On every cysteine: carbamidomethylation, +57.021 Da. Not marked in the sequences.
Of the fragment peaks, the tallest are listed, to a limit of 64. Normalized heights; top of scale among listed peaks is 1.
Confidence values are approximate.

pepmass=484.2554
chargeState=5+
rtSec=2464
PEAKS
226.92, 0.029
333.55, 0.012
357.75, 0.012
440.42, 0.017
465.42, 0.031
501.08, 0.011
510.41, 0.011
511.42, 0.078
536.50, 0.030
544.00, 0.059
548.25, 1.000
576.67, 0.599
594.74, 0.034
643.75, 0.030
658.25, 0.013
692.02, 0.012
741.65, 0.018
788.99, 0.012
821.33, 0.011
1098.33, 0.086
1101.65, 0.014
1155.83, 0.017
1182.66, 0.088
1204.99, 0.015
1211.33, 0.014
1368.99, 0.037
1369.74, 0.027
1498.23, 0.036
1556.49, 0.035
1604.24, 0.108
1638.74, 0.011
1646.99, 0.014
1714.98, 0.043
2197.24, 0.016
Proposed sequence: ILDKEGIDYWLAHKPLCSEK selected as M+2
Estimated confidence: 75%
Close rivals: none
Matched peaks: y12(3+) = 511.42, y10 = 1182.66, y11 = 1368.99, y13 = 1646.99

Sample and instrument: The sample comes from Camelus dromedarius. Sample conditions: material: milk powder; treatment: freeze drying; extract: soluble protein fraction, in-gel trypsin digest. Digest: trypsin. MS used: LTQ Orbitrap XL. Fragment masses are of low resolution, good to about 0.5 m/z.